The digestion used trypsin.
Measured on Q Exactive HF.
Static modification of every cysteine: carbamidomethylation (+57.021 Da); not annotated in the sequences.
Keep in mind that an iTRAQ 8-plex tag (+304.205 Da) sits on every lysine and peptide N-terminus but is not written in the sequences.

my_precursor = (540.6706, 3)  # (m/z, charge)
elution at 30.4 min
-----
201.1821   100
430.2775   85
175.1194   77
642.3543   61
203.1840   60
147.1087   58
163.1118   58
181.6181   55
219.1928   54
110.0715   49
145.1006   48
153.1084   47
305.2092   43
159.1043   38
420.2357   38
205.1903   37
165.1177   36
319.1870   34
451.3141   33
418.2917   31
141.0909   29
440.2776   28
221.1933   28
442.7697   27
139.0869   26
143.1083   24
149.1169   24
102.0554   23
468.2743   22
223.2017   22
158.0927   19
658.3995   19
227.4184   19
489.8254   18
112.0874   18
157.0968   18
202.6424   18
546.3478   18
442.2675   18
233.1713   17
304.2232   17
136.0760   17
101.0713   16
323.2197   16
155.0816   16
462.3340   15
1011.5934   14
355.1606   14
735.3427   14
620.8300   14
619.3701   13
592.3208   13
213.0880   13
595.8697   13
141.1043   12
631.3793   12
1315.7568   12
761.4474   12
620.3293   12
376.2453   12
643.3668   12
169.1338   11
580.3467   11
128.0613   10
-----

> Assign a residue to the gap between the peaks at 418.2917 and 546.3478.
Gap of 128.0561 observed, consistent with residue mass 128.0586 for glutamine (Q).

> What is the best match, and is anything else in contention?
* LQKPN[Deamidated]AAIR (98%)

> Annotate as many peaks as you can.
- Imm-Q, 101.0713
- Imm-R-17, 112.0874
- y1-17, 158.0927
- y1, 175.1194
- intact tag, 305.2092
- internal PN[Deamidated]AA, 355.1606
- b1, 418.2917
- y4, 430.2775
- b3^2, 489.8254
- b2, 546.3478
- b5^2, 595.8697
- b6^2, 631.3793
- y6, 642.3543
- b7-17^2, 658.3995
- b7-17, 1315.7568